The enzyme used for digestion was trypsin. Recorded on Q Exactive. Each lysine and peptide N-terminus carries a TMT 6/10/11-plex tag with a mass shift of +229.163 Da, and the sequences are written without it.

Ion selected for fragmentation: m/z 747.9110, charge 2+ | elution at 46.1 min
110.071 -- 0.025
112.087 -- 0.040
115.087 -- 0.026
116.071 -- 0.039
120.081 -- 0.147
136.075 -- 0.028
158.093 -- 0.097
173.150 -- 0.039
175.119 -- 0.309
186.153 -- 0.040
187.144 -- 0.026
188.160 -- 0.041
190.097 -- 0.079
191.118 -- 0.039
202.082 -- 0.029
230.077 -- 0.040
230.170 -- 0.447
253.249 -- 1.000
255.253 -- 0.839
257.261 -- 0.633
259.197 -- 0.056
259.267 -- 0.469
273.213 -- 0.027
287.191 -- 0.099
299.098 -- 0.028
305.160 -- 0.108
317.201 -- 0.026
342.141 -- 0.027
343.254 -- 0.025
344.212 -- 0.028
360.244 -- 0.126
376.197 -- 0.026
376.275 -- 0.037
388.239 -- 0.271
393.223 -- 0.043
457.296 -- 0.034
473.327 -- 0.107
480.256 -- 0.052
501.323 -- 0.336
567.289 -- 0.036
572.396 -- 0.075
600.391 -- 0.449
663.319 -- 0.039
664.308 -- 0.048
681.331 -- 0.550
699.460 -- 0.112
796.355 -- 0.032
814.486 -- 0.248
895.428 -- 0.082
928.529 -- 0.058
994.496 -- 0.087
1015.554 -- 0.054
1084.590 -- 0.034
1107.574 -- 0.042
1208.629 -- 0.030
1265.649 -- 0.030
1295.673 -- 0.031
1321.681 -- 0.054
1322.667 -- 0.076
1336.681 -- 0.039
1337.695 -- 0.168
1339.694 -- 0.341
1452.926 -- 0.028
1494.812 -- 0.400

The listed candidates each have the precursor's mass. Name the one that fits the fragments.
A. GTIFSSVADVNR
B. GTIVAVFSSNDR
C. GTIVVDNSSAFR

Answer: C, GTIVVDNSSAFR.

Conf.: 0.99
Peak identities:
175.119 → y1
393.223 → y3
480.256 → y4
567.289 → y5
681.331 → y6
796.355 → y7
895.428 → y8
994.496 → y9
1107.574 → y10
1208.629 → y11
287.191 → b1
388.239 → b2
501.323 → b3
600.391 → b4
699.460 → b5
814.486 → b6
928.529 → b7
1015.554 → b8
158.093 → y1-NH3
305.160 → y2-NH3
376.197 → y3-NH3
663.319 → y6-H2O
664.308 → y6-NH3
1084.590 → b9-H2O
259.197 → a1
360.244 → a2
473.327 → a3
572.396 → a4
1494.812 → parent
202.082 → int(NS)
230.077 → int(DN)
112.087 → imm(R-NH3)
120.081 → imm(F)
230.170 → cleaved tag